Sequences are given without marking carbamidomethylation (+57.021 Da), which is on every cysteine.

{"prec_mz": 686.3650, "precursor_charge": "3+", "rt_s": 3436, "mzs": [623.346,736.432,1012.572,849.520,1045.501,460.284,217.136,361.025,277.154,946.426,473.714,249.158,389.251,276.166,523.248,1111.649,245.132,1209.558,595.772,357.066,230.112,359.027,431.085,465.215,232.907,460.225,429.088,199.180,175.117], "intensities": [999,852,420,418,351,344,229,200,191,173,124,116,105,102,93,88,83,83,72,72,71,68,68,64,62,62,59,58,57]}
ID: MLDDKGNTAVYLLYALTR (99%)
Chemical formula: C92H149N23O28S; Share of listed intensity explained: 85%; Bond coverage: 10 of 17; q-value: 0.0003; Neutral mass: 2056.073 Da
Fragment annotation:
y(1)	175.117
y(2)	276.166
y(3)	389.251
y(4)	460.284
y(5)	623.346
y(6)	736.432
y(7)	849.520
y(8)	1012.572
y(9)	1111.649
b(2)	245.132
b(9)	946.426
b(9)^2	473.714
b(10)	1045.501
b(10)^2	523.248
b(11)-18^2	595.772
a(2)	217.136
int YL-28	249.158
int YL	277.154

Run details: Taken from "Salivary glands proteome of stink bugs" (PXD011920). Sample details: material: salivary glands (mature females); extract: soluble protein, trypsin digest. Digest: trypsin. The experiment used Q Exactive Plus as its mass spectrometer.